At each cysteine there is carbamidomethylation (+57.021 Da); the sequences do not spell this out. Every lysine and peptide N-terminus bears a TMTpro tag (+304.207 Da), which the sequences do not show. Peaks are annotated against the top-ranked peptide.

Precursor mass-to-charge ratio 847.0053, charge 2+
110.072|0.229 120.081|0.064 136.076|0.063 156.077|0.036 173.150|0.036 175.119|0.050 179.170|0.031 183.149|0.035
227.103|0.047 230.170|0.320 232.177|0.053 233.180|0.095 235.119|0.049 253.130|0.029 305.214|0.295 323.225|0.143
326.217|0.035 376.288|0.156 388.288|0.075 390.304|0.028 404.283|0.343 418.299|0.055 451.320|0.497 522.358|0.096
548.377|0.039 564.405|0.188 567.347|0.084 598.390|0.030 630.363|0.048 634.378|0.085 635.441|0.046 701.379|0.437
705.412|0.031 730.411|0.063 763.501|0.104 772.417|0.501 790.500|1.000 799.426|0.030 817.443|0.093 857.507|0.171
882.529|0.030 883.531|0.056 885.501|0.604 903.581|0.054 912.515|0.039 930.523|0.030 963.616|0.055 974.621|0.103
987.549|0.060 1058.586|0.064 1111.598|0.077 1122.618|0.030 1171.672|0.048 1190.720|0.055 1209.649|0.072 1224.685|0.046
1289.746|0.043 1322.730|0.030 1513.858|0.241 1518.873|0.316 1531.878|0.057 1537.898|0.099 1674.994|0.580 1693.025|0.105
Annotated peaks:
- 136.076: imm(Y)
- 305.214: tag ion
- 376.288: a1+
- 404.283: b1+
- 451.320: y1+
- 522.358: y2+
- 567.347: b2+
- 635.441: y3+
- 730.411: b3+
- 763.501: y5+
- 799.426: b4-H2O+
- 817.443: b4+
- 912.515: b5-H2O+
- 930.523: b5+
- 963.616: y7+
- 987.549: b6+
- 1058.586: b7+
- 1171.672: b8+
- 1224.685: b9-H2O+
- 1289.746: y9+
- 1693.025: p+
Top candidate: VYYSIGALAK
Probability correct: 90%
Alternative assignments: none
Molecular formula: C68[13C]14H131N13[15N]4O20
Calculated monoisotopic mass: 1692.0107 Da
Precursor error: -8.7 ppm
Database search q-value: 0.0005
Protein: Myosin-6 (MYH6, P13533)
Cleavage: one end was not made by the enzyme
Residues whose order the peaks leave open: none

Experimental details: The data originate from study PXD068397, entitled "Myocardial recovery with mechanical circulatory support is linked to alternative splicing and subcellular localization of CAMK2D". The material is from Homo sapiens. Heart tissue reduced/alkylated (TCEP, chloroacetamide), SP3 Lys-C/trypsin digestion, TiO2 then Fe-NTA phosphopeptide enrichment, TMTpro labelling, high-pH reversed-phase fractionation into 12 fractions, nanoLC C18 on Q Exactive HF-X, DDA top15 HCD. Protein cleavage by trypsin. Tandem mass spectra were obtained on Q Exactive HF-X. Charge deconvolution was applied to those fragments whose charge was readable.